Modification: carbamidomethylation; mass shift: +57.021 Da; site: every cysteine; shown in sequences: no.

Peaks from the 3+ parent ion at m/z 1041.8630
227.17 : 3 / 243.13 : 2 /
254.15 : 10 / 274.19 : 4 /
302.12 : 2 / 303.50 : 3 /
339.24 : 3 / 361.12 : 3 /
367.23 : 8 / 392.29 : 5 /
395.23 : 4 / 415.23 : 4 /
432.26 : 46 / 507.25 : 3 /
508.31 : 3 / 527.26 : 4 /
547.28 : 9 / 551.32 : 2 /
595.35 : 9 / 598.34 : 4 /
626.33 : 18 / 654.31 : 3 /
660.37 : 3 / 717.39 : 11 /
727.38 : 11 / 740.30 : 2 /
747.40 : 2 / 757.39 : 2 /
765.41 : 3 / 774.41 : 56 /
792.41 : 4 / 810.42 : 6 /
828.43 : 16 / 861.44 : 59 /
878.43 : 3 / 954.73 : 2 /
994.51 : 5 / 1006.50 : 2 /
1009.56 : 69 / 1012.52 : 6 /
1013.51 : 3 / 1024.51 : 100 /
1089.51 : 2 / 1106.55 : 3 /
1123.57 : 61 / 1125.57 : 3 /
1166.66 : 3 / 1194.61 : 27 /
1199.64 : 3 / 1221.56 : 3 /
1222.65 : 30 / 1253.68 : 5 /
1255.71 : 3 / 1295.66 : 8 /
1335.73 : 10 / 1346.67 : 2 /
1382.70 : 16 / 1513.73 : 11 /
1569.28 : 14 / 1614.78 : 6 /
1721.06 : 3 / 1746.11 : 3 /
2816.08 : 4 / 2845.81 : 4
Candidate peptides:
- GPVLCVTTPSPLLSSTMSTAVYSGGLDGTVR	high, 99%
Modified residues: only the fixed ones | Monoisotopic mass: 3122.5628 Da | Precursor mass error: +1.4 ppm | Cleavages seen: 23 of 30 | Protein match: Striatin, putative (A0A3Q0KRZ7) | Location: 602-632 | Measured neutral mass: 3122.567 Da | Order taken from the database: G1-V3, P9-S10, P11-L12, G28-T29, V30-R31
Assignments: 227.17 [int LL]; 254.15 [b3]; 274.19 [y2]; 339.24 [a4]; 367.23 [b4]; 395.23 [int PSPL]; 415.23 [y4-NH3]; 432.26 [y4]; 508.31 [int PSPLL]; 527.26 [b5]; 547.28 [y5]; 595.35 [int PSPLLS]; 598.34 [a6]; 626.33 [b6]; 660.37 [y6]; 717.39 [y7]; 727.38 [b7]; 774.41 [y8]; 810.42 [b8-H2O]; 828.43 [b8]; 861.44 [y9]; 994.51 [b10-H2O]; 1006.50 [y10-H2O]; 1012.52 [b10]; 1024.51 [y10]; 1106.55 [y11-NH3]; 1123.57 [y11]; 1194.61 [y12]; 1222.65 [b12]; 1295.66 [y13]; 1335.73 [b13]; 1382.70 [y14]; 1513.73 [y15]; 1614.78 [y16]

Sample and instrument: Sample origin: Schistosoma mansoni. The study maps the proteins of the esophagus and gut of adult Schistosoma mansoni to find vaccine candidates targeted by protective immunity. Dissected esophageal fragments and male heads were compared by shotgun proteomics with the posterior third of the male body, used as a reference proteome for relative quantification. The proteins underwent trypsin digestion.